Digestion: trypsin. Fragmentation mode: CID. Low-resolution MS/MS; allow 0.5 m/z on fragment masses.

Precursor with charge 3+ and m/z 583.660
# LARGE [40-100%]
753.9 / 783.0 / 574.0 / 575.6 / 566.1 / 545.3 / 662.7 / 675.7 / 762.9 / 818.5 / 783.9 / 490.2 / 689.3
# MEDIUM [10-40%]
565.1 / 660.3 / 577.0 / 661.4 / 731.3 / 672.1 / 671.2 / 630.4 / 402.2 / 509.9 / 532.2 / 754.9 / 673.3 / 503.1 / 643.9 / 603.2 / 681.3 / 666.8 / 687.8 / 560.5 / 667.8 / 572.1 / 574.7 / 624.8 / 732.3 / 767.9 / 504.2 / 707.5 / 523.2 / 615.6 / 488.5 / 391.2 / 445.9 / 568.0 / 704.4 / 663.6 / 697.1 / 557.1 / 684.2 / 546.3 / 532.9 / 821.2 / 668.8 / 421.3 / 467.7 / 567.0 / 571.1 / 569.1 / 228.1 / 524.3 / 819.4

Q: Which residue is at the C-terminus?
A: That is arginine (R).

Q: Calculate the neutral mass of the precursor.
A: The expression (m/z − 1.00728) × 3 evaluates to 1747.958 Da.

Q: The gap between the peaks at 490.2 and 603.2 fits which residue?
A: Delta = 113.0; match: leucine or isoleucine (L/I) (residue mass 113.1).

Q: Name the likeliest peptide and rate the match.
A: IAGGLEHLVQAGLDSLR
Estimated confidence: secure, 99%

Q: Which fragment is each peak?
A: {"445.9": "b9++", "490.2": "y4+", "509.9": "b10++", "523.2": "b6-H2O+", "545.3": "b11++", "574.0": "b12++", "603.2": "y5+", "630.4": "b13++", "660.3": "y6+", "687.8": "b14++", "731.3": "y7+", "732.3": "y7+ isotope", "783.0": "y15++", "818.5": "y16++"}

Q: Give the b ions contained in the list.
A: b9, b10, b11, b12, b13 and b14.

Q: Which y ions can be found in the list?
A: y4, y5, y6, y7, y15 and y16.